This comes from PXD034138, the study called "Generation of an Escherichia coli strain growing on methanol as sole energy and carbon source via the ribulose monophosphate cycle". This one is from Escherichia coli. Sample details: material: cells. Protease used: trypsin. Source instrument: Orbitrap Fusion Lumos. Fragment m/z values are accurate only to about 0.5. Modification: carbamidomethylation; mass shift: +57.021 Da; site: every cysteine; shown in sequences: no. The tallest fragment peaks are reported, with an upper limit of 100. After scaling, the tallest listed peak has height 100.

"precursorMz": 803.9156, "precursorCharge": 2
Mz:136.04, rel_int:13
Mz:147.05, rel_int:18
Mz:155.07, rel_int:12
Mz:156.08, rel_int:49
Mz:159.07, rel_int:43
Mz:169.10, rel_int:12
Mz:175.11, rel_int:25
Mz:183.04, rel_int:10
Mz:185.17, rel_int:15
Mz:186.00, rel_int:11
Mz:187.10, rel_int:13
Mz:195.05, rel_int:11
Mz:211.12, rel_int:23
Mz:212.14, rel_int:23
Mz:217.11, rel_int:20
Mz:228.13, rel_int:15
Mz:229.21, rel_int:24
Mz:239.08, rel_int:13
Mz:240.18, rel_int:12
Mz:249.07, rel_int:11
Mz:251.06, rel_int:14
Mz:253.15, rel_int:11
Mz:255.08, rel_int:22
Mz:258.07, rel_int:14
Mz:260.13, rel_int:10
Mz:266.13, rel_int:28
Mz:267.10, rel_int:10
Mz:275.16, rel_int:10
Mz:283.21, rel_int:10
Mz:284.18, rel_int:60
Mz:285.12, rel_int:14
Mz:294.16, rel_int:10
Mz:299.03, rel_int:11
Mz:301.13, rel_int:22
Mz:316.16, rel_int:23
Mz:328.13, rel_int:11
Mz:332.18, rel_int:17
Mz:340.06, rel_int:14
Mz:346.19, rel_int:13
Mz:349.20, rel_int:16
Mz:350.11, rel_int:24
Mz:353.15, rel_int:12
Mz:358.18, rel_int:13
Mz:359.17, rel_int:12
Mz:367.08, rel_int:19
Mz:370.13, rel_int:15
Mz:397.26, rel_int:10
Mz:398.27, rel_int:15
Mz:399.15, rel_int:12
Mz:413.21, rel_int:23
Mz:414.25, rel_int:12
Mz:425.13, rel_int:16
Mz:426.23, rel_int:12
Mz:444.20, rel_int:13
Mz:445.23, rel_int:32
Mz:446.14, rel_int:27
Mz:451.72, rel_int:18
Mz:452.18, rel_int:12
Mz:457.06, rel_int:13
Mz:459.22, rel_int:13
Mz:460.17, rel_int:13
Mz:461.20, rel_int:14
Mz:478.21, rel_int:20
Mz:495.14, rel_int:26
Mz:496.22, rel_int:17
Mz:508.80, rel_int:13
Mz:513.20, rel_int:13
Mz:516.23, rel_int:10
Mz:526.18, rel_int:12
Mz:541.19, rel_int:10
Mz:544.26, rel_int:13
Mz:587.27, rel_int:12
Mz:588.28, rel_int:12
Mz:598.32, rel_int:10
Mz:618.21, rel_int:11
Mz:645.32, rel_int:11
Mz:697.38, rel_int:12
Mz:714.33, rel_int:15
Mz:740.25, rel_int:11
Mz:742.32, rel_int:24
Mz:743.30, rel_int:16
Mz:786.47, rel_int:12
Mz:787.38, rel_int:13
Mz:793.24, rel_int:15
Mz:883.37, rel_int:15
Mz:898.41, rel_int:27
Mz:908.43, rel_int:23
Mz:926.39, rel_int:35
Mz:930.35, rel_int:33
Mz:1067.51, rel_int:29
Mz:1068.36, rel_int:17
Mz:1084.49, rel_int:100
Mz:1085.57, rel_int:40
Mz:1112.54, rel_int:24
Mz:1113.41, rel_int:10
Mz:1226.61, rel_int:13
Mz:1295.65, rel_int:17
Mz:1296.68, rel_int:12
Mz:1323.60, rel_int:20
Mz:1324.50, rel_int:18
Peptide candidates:
1. RVWVSNPSWPNHK - secure, 99%
PTMs: none; Elemental formula: C74H107N23O18; Monoisotopic mass: 1605.8164 Da; Precursor mass error: +0.1 ppm; Explained intensity: 29%; Bond coverage: 7 of 12; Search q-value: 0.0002; From protein: Aspartate aminotransferase (aspC, P00509); Organism: Escherichia coli; Order not fixed by the main ion series: R1-V4, S5-N6, P7-S8
Explained peaks:
147.05  y1
159.07  immonium W
228.13  a2
239.08  b2-NH3
266.13  y2-H2O
284.18  y2
398.27  y3
425.13  b3-NH3
478.21  y4-NH3
495.14  y4
541.19  b4
742.32  b6
908.43  b8-H2O
926.39  b8
1084.49  a9
1112.54  b9
1113.41  b9 13C
1323.60  b11
1324.50  b11 13C